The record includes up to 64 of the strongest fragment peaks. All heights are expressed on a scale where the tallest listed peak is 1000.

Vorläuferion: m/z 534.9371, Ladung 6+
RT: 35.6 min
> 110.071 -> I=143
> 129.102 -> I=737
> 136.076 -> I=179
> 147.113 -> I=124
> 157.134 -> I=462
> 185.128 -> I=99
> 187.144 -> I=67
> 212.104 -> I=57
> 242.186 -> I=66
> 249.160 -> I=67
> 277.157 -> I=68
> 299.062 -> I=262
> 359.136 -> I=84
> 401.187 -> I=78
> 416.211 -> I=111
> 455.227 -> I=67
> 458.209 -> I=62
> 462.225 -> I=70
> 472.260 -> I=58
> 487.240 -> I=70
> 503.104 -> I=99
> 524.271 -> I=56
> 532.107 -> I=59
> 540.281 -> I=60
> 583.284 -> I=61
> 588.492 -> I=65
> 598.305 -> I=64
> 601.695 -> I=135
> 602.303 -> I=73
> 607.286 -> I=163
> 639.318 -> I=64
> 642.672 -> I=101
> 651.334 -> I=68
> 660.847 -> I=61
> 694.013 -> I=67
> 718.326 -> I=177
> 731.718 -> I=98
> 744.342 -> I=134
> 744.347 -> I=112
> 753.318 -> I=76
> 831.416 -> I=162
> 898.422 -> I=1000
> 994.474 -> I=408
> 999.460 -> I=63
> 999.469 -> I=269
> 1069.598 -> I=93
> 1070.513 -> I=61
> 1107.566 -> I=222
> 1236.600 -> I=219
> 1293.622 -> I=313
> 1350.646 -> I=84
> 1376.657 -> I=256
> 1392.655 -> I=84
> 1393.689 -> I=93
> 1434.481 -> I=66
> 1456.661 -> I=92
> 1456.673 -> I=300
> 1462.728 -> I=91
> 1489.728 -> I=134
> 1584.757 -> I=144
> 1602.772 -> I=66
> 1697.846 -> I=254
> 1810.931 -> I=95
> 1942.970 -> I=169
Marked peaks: [(147.113, "y(1)+"), (607.286, "y(5)+"), (744.347, "y(6)+"), (401.187, "y(7)++"), (898.422, "y(8)+"), (999.469, "y(9)+"), (1456.673, "y(13)+"), (1584.757, "y(14)+"), (1697.846, "y(15)+"), (1810.931, "y(16)+"), (185.128, "b(2)+"), (718.326, "b(6)+"), (831.416, "b(7)+"), (416.211, "b(7)++"), (994.474, "b(8)+"), (1107.566, "b(9)+"), (1236.600, "b(10)+"), (1293.622, "b(11)+"), (129.102, "y(1)-H2O+"), (1376.657, "b(12)-H2O+"), (1489.728, "b(13)-H2O+"), (157.134, "a(2)+"), (524.271, "precursor-CH4SO^6"), (532.107, "precursor-NH3^6"), (212.104, "int(PN)"), (242.186, "int(LK)"), (249.160, "int(IY-CO)"), (277.157, "int(IY)"), (359.136, "int(PNM(+15.99))"), (458.209, "int(PNM(+15.99)V)"), (110.071, "Imm-H"), (136.076, "Imm-Y")]
Matches:
#1 ALSDH(+57.02)HIYLEGTLLKPNM(+15.99)VTPGHAC(+57.02)TQK (prob. 0.25)
#2 ALSDHH(+57.02)IYLEGTLLKPNM(+15.99)VTPGHAC(+57.02)TQK (prob. 0.25)
#3 (+57.02)-ALSDHHIYLEGTLLKPNM(+15.99)VTPGHAC(+57.02)TQK (prob. 0.15)
#4 ALSD(+57.02)HHIYLEGTLLKPNM(+15.99)VTPGHAC(+57.02)TQK (prob. 0.05)
#5 none of these (prob. 0.30)
Localization is not certain.
Neutral mass: 3203.579 Da

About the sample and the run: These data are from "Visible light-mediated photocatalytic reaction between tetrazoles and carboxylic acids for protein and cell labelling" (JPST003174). Sample conditions: material: aldolase protein. Enzyme: trypsin. Fragmentation used: HCD.